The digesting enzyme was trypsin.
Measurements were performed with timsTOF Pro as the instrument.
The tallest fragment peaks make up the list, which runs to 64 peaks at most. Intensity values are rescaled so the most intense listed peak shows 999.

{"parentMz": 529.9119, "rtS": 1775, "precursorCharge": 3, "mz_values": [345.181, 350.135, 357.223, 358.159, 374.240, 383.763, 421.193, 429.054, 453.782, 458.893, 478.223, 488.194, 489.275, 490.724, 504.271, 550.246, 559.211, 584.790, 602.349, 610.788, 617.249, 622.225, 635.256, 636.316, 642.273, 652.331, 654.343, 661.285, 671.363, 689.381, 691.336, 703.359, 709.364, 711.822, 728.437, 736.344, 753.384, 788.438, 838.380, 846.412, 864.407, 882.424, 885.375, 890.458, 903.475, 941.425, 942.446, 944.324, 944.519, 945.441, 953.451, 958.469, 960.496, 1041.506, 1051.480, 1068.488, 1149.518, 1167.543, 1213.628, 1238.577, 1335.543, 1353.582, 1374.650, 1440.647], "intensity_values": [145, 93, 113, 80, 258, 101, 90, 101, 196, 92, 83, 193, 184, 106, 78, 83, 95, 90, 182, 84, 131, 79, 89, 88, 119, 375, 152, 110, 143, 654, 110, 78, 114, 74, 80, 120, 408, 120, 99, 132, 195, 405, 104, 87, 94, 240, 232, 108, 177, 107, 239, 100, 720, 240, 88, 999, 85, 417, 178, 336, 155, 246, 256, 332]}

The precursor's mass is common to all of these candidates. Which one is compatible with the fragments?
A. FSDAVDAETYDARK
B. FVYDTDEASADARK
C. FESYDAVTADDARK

Option: A; peptide: FSDAVDAETYDARK.

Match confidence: 99%
Fragment ions:
| m/z | ion |
|---|---|
| 350.135 | b3 |
| 357.223 | y3-17 |
| 489.275 | y4 |
| 610.788 | y11-18^2 |
| 617.249 | b6-18 |
| 635.256 | b6 |
| 652.331 | y5 |
| 711.822 | y13-18^2 |
| 736.344 | y6-17 |
| 753.384 | y6 |
| 864.407 | y7-18 |
| 882.424 | y7 |
| 953.451 | y8 |
| 1051.480 | y9-17 |
| 1068.488 | y9 |
| 1167.543 | y10 |
| 1238.577 | y11 |
| 1440.647 | y13 |